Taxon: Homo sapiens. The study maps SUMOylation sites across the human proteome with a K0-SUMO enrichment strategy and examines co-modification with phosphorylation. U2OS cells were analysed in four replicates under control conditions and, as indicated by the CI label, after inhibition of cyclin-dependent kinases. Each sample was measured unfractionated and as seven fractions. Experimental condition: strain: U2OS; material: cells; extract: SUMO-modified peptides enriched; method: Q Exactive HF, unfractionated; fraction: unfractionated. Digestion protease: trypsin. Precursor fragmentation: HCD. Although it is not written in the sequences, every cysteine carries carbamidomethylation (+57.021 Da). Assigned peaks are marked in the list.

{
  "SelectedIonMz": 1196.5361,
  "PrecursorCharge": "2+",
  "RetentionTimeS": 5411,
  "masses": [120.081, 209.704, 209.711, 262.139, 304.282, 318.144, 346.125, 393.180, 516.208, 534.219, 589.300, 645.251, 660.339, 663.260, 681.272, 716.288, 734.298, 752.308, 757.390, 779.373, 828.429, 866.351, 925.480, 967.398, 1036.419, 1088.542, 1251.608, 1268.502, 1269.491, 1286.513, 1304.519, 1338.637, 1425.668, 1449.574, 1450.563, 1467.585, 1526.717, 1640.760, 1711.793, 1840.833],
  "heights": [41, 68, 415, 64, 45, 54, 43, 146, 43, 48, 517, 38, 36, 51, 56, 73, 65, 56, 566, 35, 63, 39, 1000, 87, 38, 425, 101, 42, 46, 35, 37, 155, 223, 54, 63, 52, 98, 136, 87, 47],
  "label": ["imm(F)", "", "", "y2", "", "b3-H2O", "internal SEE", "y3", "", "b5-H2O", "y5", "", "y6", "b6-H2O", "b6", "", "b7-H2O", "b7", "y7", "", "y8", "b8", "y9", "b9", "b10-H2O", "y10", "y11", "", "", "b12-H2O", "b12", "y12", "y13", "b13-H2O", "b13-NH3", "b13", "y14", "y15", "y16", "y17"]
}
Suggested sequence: STFSEEANTSSYYPAPAPVMDK
Confidence in the match: 99%
Elemental formula: C105H154N24O38S | Precursor mass error: -0.0 ppm | Share of listed intensity explained: 85% | Bonds covered: 15 of 21 | Organism: Homo sapiens | Stretches of unproven order: S1-E5, P18-V19, D21-K22